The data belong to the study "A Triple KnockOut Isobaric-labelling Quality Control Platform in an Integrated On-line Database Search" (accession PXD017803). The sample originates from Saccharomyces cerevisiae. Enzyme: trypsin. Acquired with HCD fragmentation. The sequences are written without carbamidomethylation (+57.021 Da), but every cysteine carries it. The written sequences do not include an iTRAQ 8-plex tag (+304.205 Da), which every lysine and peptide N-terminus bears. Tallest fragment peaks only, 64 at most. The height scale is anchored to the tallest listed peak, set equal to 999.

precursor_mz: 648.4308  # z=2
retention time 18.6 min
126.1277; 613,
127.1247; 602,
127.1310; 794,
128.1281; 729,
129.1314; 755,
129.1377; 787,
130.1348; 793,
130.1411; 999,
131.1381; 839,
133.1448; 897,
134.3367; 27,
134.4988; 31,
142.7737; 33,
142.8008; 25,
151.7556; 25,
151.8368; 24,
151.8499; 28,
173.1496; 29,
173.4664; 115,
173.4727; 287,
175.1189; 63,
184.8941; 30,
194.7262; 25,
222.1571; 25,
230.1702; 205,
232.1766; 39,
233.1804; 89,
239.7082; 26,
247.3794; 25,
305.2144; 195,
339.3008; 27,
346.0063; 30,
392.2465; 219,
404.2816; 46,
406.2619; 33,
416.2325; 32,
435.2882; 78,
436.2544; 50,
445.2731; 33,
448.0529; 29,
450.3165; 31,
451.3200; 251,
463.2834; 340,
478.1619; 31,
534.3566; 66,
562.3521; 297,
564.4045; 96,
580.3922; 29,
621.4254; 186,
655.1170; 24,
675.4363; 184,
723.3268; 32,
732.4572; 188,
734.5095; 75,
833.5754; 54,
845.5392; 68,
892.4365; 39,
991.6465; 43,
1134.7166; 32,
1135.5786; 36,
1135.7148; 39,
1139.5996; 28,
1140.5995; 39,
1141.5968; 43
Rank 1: SAVLGLK
Posterior probability: 99%
Backbone bonds with an ion: 6 of 6 | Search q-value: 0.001 | Protein: Intracellular protein transport protein USO1 (USO1, P25386) | Precursor neutral mass: 1294.847 Da
Fragment assignments:
* 451.32 = y1
* 564.40 = y2
* 621.43 = y3
* 734.51 = y4
* 833.58 = y5
* 392.25 = b1
* 463.28 = b2
* 562.35 = b3
* 675.44 = b4
* 732.46 = b5
* 845.54 = b6
* 445.27 = b2-H2O
* 435.29 = a2
* 534.36 = a3
* 305.21 = intact tag